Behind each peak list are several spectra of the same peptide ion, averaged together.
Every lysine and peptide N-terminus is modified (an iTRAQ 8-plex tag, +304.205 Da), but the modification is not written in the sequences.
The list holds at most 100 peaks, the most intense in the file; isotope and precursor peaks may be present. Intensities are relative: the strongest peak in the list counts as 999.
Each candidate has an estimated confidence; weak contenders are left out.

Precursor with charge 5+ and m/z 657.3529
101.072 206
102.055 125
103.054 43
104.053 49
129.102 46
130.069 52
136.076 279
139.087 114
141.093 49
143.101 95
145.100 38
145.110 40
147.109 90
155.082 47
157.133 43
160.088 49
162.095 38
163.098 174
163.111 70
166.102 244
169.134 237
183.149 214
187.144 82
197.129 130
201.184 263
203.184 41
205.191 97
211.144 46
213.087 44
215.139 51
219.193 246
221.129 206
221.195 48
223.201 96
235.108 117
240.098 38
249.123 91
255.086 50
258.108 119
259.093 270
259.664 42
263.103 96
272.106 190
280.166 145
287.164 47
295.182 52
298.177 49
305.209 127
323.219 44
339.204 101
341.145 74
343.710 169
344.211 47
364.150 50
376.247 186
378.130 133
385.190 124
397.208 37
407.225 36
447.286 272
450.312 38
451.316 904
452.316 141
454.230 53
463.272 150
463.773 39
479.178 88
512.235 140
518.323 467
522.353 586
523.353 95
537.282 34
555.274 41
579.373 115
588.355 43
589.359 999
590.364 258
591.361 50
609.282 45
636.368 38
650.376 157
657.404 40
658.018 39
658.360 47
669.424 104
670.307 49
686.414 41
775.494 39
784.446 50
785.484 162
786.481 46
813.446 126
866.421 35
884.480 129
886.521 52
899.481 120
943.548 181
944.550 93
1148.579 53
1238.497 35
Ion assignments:
y1 +K: 451.316
y2 +A: 522.353
y3 +F: 669.424
y4 +D: 784.446
y5 +D: 899.481
b1 +A: 376.247
b2 +A: 447.286
b3 +A: 518.323
b4 +A: 589.359
b5 +P: 686.414
b6 +V: 785.484
b7 +T: 886.521
b8 +G: 943.548
int(PVT-H2O): 280.166
int(PVT): 298.177
int(PIQ): 339.204
int(TFD): 364.150
int(FDD): 378.130
int(PLAD): 397.208
int(DPIQ): 454.230
int(TFDD): 479.178
int(PLADD): 512.235
int(PLADDP): 609.282
Q immonium: 101.072
E immonium: 102.055
tag ion: 305.209
y1 iso1: 452.316
y2 iso1: 523.353
b4 iso1: 590.364
b4 iso2: 591.361
b6 iso1: 786.481
b8 iso1: 944.550
Match: AAAAPVTGPLADDPIQETITFDDFAK - confident
Calculated monoisotopic mass: 3281.7281 Da
Intensity explained: 50%
Bond coverage: 13 of 25
Protein: Methionine--tRNA ligase (metG, P00959)
Organism: Escherichia coli

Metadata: The biological material was derived from Escherichia coli. Peptide fragmentation: HCD.